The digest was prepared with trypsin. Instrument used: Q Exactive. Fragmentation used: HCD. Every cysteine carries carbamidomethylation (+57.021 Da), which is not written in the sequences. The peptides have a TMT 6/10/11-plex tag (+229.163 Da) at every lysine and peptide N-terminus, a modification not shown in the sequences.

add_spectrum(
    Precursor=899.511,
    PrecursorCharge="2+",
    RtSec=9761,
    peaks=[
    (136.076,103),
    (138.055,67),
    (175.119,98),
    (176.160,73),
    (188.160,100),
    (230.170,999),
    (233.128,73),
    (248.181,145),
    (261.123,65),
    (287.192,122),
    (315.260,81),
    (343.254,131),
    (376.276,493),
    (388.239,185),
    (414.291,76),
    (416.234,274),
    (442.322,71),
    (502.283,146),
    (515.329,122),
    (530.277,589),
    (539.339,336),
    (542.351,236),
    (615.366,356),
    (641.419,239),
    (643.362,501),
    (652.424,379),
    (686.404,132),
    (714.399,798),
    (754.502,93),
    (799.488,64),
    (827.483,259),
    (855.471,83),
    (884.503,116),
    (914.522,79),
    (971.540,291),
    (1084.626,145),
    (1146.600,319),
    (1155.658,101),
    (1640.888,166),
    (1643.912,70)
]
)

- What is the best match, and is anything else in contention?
  - GENLAIGFDIYK | 99%

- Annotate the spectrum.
  136.076 is Imm-Y, 230.170 is whole tag, 287.192 is b1, 376.276 is y1, 388.239 is a2, 416.234 is b2, 502.283 is a3, 530.277 is b3, 539.339 is y2, 615.366 is a4, 643.362 is b4, 652.424 is y3, 686.404 is a5, 714.399 is b5, 799.488 is a6, 827.483 is b6, 884.503 is b7, 914.522 is y5, 971.540 is y6, 1084.626 is y7, 1146.600 is b9, 1155.658 is y8

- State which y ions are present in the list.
  y1, y2, y3, y5, y6, y7 and y8.

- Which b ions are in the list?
  b1, b2, b3, b4, b5, b6, b7 and b9.

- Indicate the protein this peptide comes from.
  Calpain-5 (CAPN5, O15484), residues 419 to 430.

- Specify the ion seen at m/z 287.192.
  m/z 287.192 is b1: the first residue (G), charge 1+.